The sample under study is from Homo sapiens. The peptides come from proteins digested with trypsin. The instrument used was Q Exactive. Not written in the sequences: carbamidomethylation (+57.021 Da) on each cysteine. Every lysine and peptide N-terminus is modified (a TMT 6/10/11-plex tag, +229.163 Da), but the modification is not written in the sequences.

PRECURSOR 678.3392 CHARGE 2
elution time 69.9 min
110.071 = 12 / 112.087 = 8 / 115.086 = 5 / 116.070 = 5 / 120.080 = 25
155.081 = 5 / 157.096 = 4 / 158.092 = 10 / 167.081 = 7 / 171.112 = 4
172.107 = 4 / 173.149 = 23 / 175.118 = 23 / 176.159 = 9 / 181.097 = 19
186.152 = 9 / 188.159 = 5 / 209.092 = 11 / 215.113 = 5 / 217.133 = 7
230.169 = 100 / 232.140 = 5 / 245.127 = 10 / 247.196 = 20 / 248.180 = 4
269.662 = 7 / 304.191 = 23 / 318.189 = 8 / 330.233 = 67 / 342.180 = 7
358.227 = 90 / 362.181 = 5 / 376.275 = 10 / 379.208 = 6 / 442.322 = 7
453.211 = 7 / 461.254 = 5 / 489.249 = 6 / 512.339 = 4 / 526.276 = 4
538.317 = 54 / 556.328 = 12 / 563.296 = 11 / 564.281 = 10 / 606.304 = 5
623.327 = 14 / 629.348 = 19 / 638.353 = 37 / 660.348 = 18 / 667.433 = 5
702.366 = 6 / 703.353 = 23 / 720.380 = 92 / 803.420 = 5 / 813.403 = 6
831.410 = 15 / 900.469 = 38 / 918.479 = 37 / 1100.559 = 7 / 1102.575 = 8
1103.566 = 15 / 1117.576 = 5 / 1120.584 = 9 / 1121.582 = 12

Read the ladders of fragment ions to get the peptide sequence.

Precursor m/z 678.3392, charge 2+, neutral mass 1354.664 Da.

y-ion ladder, read starting at the C-terminus, from H2O plus a proton (19.018):
y1 175.118: +156.100 = R
y2 232.140: +57.022 = G
y3 379.208: +147.068 = F
y4 526.276: +147.068 = F
y5 623.327: +97.051 = P
y6 720.380: +97.053 = P
Subtracting the last y ion from MH+: 635.29 = an unread stretch

Combined: [635.29]PPFFGR. These steps give only the mass of each gap.

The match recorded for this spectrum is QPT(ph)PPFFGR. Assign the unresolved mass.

635.29 Da is (tmt)-QPT(ph), whose residues add up to 635.288.
The whole peptide comes to 1354.664 Da, against 1354.664 measured.

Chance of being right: 0.99
Ion assignments: y_1 175.118 | y_2 232.140 | y_3 379.208 | y_4 526.276 | y_5 623.327 | y_6 720.380 | b_1 358.227 | y_1-NH3 158.092 | y_2-NH3 215.113 | y_3-NH3 362.181 | y_5-NH3 606.304 | y_6-NH3 703.353 | y_7-H3PO4 803.420 | y_8-H3PO4 900.469 | b_3-H3PO4 538.317 | a_1 330.233 | parent-H3PO4²⁺ 629.348 | int PF-CO 217.133 | int PF 245.127 | int PPF 342.180 | int PPFF 489.249 | Imm-R-NH3 112.087 | Imm-F 120.080 | cleaved tag 230.169